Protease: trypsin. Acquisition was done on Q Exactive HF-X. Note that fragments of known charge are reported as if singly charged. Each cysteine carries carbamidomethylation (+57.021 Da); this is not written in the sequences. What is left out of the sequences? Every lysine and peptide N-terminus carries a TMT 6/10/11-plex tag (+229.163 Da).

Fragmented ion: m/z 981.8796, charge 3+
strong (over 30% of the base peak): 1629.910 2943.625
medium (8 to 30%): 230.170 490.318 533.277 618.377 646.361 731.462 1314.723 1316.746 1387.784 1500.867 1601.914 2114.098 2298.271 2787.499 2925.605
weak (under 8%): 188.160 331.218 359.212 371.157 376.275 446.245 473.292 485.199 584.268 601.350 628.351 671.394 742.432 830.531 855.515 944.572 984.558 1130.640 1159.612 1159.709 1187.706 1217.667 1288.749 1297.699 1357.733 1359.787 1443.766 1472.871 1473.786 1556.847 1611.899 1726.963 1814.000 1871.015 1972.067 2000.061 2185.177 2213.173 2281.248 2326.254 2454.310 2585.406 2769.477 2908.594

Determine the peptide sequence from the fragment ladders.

The precursor is at m/z 981.8796, its charge is 3+, and its neutral mass is 2942.617 Da.

y series | from C-terminus | start H2O + H+ (19.018):
y1 376.275: +357.257 = K(+229.16)
y2 490.318: +114.043 = N
y3 618.377: +128.059 = Q
y4 731.462: +113.085 = L/I
y5 830.531: +99.069 = V
y6 944.572: +114.041 = N
y ion 1130.640: +186.068 = a gap that fits W, or A + D, or E + G (order open)
y ion 1217.667: +87.027 = S
y ion 1314.723: +97.056 = P
y ion 1443.766: +129.043 = E
y ion 1556.847: +113.081 = L/I
y ion 2298.271: +741.424 = a gap (residues unknown)
y ion 2585.406: +287.135 = a gap that fits M + R, or T + W (order open)
What remains between the final y ion and the whole peptide (MH+)? 358.22 = E with the terminal +229.16

b ions: N-terminus first, starting mass one proton (1.007):
b1 359.212: +358.205 = E with the terminal +229.16
b2 446.245: +87.033 = S
b3 533.277: +87.032 = S
b4 646.361: +113.084 = L/I
b ion 1187.706: +541.345 = a gap (residues unknown)
b ion 1316.746: +129.040 = E
b ion 1387.784: +71.038 = A
b ion 1500.867: +113.083 = L/I
b ion 1629.910: +129.043 = E
b ion 1726.963: +97.053 = P
b ion 1814.000: +87.037 = S
b ion 1871.015: +57.015 = G
b ion 2000.061: +129.046 = E
b ion 2114.098: +114.037 = N
b ion 2213.173: +99.075 = V
b ion 2326.254: +113.081 = L/I
b ion 2454.310: +128.056 = Q
From the end of the b ladder to the whole peptide (MH+, less water): 471.30 = a gap that fits K(+229.16) + N (order open)

So far the sequence reads ESSL[541.345]EALEPSGENVLQNK, with masses in place of the unread parts. I and L are not distinguished.

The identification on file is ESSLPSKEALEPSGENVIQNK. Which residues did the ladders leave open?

541.345: PSK(tmt), 541.343 by calculation
Peptide mass: 2942.617 Da (calculated).

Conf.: confident
What each peak is: 376.28 (y1), 490.32 (y2), 618.38 (y3), 731.46 (y4), 830.53 (y5), 944.57 (y6), 1130.64 (y8), 1217.67 (y9), 1314.72 (y10), 1443.77 (y11), 1556.85 (y12), 2298.27 (y17), 2585.41 (y20), 359.21 (b1), 446.25 (b2), 533.28 (b3), 646.36 (b4), 1187.71 (b7), 1316.75 (b8), 1387.78 (b9), 1500.87 (b10), 1629.91 (b11), 1726.96 (b12), 1814.00 (b13), 1871.02 (b14), 2000.06 (b15), 2114.10 (b16), 2213.17 (b17), 2326.25 (b18), 2454.31 (b19), 473.29 (y2-NH3), 601.35 (y3-NH3), 1297.70 (y10-NH3), 2281.25 (y17-NH3), 628.35 (b4-H2O), 1611.90 (b11-H2O), 331.22 (a1), 1159.71 (a7), 1288.75 (a8), 1359.79 (a9), 1472.87 (a10), 1601.91 (a11), 1972.07 (a15), 2185.18 (a17), 2943.63 (p), 371.16 (internal EPSG), 485.20 (internal PSGEN), 584.27 (internal PSGENV), 671.39 (internal PSKE), 742.43 (internal PSKEA), 855.52 (internal PSKEAL), 230.17 (intact tag)